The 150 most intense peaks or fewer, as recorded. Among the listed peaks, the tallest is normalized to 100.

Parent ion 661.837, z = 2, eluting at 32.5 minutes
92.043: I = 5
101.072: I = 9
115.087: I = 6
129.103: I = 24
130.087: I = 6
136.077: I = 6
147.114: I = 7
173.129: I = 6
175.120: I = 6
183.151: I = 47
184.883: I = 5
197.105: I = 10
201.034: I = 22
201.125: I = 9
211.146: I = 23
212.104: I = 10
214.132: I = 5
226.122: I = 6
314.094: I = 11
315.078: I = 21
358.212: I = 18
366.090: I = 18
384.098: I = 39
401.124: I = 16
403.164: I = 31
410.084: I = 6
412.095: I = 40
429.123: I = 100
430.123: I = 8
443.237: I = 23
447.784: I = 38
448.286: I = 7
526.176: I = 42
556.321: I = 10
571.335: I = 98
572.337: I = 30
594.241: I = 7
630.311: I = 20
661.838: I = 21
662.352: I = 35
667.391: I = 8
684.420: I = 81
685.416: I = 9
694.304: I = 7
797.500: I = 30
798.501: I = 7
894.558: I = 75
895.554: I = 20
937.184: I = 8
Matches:
1) C(+39.99)GNNPLIGRPNK [75%]
Explained peaks:
147.114: y1
358.212: y3
571.335: y5
684.420: y6
797.500: y7
894.558: y8
447.784: y8²⁺
201.034: b2
315.078: b3
429.123: b4
526.176: b5
129.103: y1-H2O
130.087: y1-NH3
667.391: y6-NH3
412.095: b4-NH3
401.124: a4
661.838: precursor²⁺
183.151: int(PL-CO)
211.146: int(PL)
212.104: int(NP)
214.132: int(GR)
430.123: b4 iso1
448.286: y8²⁺ iso1
572.337: y5 iso1
798.501: y7 iso1
895.554: y8 iso1

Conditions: The biological source of the sample is Homo sapiens. Sample details: strain: Flp-In T-REx HEK293; material: cell lysate; genotype: stable expression of EGFP-CALCOCO1; treatment: bait: EGFP-CALCOCO1; extract: GFP immunoprecipitate. The digest was prepared with trypsin. MS/MS on Q Exactive, fragmentation by HCD.